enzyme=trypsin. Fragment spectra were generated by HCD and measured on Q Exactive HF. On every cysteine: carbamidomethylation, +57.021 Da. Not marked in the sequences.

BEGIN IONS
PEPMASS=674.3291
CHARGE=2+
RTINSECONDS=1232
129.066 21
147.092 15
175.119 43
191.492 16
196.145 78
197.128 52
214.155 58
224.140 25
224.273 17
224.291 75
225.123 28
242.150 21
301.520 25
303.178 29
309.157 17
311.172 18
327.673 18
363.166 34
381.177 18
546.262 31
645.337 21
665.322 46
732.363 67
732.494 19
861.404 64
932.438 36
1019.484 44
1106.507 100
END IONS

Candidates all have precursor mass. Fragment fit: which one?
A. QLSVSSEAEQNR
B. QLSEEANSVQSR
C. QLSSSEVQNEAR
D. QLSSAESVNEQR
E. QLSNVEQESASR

Select D (QLSSAESVNEQR). Counting the matched b and y ions gives 5 for A, 4 for B, 5 for C, 10 for D and 4 for E.

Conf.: 99%
Annotated peaks: 175.119 [y1] | 303.178 [y2] | 546.262 [y4] | 645.337 [y5] | 732.363 [y6] | 861.404 [y7] | 932.438 [y8] | 1019.484 [y9] | 1106.507 [y10] | 242.150 [b2] | 224.140 [b2-H2O] | 225.123 [b2-NH3] | 311.172 [b3-H2O] | 214.155 [a2] | 665.322 [precursor-H2O 2+]